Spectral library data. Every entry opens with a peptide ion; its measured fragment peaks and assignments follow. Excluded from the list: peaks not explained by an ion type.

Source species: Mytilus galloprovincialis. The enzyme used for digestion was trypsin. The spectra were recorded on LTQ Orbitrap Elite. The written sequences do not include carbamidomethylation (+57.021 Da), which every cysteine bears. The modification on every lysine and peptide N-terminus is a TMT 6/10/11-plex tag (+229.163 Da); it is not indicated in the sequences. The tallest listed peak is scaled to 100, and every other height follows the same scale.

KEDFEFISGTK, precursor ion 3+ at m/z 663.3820
120.0812	21	F immonium
230.1707	76	cleaved tag
376.2762	22	y1+
477.3232	12	y2+
534.3461	46	y3+
621.3785	100	y4+
675.3751	17	b7-H2O++
734.4628	38	y5+
831.5010	21	b3+
881.5322	33	y6+
978.5624	7	b4+
1079.6147	13	a5+
1107.6078	53	b5+
1157.6390	12	y8+
1226.6794	8	a6+
1254.6685	26	b6+
P(correct): 0.99

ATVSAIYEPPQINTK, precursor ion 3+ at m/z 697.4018
136.0760	49	Y immonium
230.1698	100	cleaved tag
376.2761	33	y1+
588.3578	34	b4+
591.3683	30	y3+
631.3998	18	a5+
641.3804	18	b5-H2O+
659.3948	91	b5+
704.4501	31	y4+
772.4757	43	b6+
815.4895	19	y5-NH3+
929.5721	19	y6+
1026.6091	32	y7+
1064.5734	34	b8+
P(correct): 0.99